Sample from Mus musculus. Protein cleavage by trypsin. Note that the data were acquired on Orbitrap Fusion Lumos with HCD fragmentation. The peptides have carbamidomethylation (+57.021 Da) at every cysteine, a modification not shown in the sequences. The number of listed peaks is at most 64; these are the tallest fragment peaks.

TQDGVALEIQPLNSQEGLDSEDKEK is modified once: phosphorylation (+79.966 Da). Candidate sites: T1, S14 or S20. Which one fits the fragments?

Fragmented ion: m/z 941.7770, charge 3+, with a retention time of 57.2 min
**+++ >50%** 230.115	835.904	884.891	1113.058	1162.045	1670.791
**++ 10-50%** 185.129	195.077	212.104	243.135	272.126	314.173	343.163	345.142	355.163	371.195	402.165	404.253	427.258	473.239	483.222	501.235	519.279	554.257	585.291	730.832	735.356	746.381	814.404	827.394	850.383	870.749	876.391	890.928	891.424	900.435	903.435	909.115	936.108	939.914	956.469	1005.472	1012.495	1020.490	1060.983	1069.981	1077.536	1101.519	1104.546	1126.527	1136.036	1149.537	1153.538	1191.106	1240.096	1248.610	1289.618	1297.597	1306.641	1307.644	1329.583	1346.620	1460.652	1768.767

It sits on S14: TQDGVALEIQPLNS[+79.9663]QEGLDSEDKEK. For y6 at 735.356, y7 at 850.383 and y9 at 1020.490, S14 gives a match and placement on S20 gives none. Checked against b2 at 230.115, y15 2+ at 884.891 and y20 2+ at 1162.045: S14 fits, no fit for T1.

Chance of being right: 0.99
Annotated peaks:
* 185.129 = AL internal
* 212.104 = b2-H2O
* 230.115 = b2
* 243.135 = LE internal
* 272.126 = DGV internal
* 314.173 = ALE internal
* 343.163 = DGVA internal
* 345.142 = b3
* 371.195 = EIQ internal
* 402.165 = b4
* 404.253 = y3
* 427.258 = ALEI internal
* 473.239 = a5
* 483.222 = b5-H2O
* 501.235 = b5
* 519.279 = y4
* 554.257 = b6-H2O
* 730.832 = y13-H3PO4 2+
* 735.356 = y6
* 814.404 = b8
* 835.904 = y15-H3PO4 2+
* 850.383 = y7
* 884.891 = y15 2+
* 909.115 = p-H3PO4 3+
* 939.914 = y16-H2O 2+
* 956.469 = y17-H3PO4 2+
* 1005.472 = y17 2+
* 1020.490 = y9
* 1060.983 = y18-H2O 2+
* 1069.981 = y18 2+
* 1077.536 = y19-H3PO4 2+
* 1113.058 = y20-H3PO4 2+
* 1126.527 = y19 2+
* 1149.537 = y10
* 1153.538 = y20-NH3 2+
* 1162.045 = y20 2+
* 1191.106 = y22-H3PO4 2+
* 1240.096 = y22 2+
* 1248.610 = y23-H3PO4 2+
* 1297.597 = y23 2+
* 1346.620 = y12-H3PO4
* 1460.652 = y13-H3PO4
* 1670.791 = y15-H3PO4
* 1768.767 = y15